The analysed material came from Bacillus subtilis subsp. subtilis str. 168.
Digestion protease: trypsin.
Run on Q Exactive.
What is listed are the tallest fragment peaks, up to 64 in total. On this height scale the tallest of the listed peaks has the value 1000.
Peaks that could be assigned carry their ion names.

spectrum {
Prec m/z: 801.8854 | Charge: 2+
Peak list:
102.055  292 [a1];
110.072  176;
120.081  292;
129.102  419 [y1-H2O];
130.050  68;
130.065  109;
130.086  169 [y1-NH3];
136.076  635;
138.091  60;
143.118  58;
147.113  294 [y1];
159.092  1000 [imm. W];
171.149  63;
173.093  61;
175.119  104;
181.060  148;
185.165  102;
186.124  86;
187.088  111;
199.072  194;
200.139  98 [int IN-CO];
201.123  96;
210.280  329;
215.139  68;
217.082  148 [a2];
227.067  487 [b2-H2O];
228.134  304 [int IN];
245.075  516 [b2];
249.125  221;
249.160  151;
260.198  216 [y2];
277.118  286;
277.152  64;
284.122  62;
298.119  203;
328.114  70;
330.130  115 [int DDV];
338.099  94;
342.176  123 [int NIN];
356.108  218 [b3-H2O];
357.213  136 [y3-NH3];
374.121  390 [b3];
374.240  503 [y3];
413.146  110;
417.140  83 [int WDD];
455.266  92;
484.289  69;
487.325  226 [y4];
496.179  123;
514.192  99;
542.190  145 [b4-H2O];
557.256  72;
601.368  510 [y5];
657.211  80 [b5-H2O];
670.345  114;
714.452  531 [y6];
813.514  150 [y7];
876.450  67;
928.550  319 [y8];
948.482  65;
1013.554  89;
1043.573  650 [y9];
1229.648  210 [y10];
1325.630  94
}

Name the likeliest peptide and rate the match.
EDEWDDVININLK
Certainty: 99%